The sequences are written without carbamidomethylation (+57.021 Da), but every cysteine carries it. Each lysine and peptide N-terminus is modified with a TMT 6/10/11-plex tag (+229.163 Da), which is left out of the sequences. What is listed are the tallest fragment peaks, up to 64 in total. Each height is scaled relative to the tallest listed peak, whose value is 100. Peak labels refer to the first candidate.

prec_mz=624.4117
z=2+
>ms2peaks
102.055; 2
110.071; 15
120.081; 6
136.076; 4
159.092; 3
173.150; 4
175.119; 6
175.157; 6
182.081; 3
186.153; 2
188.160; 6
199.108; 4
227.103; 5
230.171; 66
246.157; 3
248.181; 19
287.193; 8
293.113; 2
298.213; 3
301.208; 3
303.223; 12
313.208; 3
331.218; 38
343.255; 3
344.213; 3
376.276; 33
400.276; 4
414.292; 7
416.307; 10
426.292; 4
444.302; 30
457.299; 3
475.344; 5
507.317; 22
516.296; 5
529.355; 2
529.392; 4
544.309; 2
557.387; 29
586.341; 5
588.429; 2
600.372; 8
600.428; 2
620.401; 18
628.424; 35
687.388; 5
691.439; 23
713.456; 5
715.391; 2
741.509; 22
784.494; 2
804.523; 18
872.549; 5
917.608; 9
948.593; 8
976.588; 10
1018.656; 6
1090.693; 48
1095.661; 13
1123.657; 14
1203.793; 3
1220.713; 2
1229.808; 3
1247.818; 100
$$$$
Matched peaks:
230.17: whole tag
298.21: internal ILA
303.22: a1
331.22: b1
376.28: y1
416.31: a2
426.29: b2-H2O
444.30: b2
507.32: y2
529.39: a3
557.39: b3
600.43: a4
620.40: y3
628.42: b4
691.44: y4
741.51: b5
804.52: y5
872.55: b6
917.61: y6
1247.82: p
Sequence: TILALMK
Certainty: confident
Close rivals: none
Formula: C52[13C]8H108N10[15N]2O13S
Monoisotopic mass: 1246.8089 Da
Intensity explained: 64%
Cleavages seen: 6 of 6
Protein: Annexin A11 (ANXA11, P50995)
Taxon: Homo sapiens
Precursor neutral mass: 1246.809 Da
Residues whose order the peaks leave open: none

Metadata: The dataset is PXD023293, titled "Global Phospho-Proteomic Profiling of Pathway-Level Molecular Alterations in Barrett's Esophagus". The sample was taken from Homo sapiens. Sample conditions: material: esophageal biopsy; multiplexed: Barrett's esophagus, paired adjacent normal and non-Barrett's control biopsies. Digestion enzyme: trypsin. For these measurements the instrument was Q Exactive HF-X. Fragment m/z values are singly charged equivalents where a charge could be assigned, and as recorded otherwise.